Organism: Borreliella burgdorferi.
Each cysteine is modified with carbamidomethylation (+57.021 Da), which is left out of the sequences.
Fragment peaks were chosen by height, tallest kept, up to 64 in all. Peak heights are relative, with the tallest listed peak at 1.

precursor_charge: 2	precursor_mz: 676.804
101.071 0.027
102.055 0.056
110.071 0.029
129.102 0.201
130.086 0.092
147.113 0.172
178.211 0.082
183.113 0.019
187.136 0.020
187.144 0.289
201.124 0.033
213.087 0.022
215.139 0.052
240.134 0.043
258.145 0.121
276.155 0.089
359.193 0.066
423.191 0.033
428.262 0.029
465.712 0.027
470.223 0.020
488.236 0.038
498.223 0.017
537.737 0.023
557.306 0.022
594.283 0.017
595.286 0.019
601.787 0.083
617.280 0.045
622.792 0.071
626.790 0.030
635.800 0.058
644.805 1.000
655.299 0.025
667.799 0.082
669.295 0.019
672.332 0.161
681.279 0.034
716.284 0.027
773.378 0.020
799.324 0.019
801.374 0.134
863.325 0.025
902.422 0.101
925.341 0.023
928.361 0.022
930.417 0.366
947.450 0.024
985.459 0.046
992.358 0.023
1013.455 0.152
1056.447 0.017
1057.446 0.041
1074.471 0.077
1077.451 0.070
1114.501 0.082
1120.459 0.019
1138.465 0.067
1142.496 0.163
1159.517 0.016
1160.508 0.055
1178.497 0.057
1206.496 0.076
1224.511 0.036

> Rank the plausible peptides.
TIGREDEEM[Oxidation]EK
Estimated confidence: 0.99
Runners-up: none in contention

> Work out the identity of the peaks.
147.113 (y1+) | 276.155 (y2+) | 423.191 (y3+) | 681.279 (y5+) | 925.341 (y7+) | 1138.465 (y9+) | 215.139 (b2+) | 428.262 (b4+) | 557.306 (b5+) | 672.332 (b6+) | 801.374 (b7+) | 930.417 (b8+) | 465.712 (b8++) | 1077.451 (b9+) | 1206.496 (b10+) | 129.102 (y1-H2O+) | 130.086 (y1-NH3+) | 258.145 (y2-H2O+) | 359.193 (y3-CH4SO+) | 488.236 (y4-CH4SO+) | 1074.471 (y9-CH4SO+) | 1120.459 (y9-H2O+) | 617.280 (y10-H2O++) | 655.299 (b6-NH3+) | 1013.455 (b9-CH4SO+) | 1142.496 (b10-CH4SO+) | 187.144 (a2+) | 773.378 (a7+) | 902.422 (a8+) | 1178.497 (a10+) | 644.805 (precursor-CH4SO++) | 667.799 (precursor-H2O++) | 102.055 (immonium E)

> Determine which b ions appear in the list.
b2, b4, b5, b6, b7, b8, b9 and b10.

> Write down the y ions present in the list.
y1, y2, y3, y5, y7 and y9.